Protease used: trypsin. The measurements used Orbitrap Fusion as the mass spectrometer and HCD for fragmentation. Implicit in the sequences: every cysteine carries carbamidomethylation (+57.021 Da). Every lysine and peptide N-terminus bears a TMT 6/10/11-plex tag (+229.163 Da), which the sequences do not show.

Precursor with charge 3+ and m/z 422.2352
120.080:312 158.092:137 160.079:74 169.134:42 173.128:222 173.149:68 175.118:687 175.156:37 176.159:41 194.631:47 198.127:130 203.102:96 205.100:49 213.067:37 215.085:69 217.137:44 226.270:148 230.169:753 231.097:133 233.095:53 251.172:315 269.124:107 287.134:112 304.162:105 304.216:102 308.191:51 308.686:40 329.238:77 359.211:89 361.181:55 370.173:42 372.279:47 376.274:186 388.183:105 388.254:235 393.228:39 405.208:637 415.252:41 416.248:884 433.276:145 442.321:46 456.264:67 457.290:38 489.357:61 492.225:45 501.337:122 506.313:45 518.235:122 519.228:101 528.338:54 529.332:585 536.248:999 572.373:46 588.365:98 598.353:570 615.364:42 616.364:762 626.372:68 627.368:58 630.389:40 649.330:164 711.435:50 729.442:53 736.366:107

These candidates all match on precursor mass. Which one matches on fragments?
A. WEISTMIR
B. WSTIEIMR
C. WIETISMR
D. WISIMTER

D fits best.

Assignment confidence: 99%
Peak annotations:
y4: 536.248
b1: 416.248
b3: 616.364
whole tag: 230.169
y1: 175.118
y3: 405.208
b2: 529.332
b3-H2O: 598.353
a1: 388.254
y5: 649.330
y1-NH3: 158.092
int. TE: 231.097
y4-H2O: 518.235
a2: 501.337
y2-NH3: 287.134
y6: 736.366
y3-NH3: 388.183
y2: 304.162
a3: 588.365
int. TE-CO: 203.102
int. MT-H2O: 215.085
int. MT: 233.095
b4: 729.442
b4-H2O: 711.435
int. MT-CO: 205.100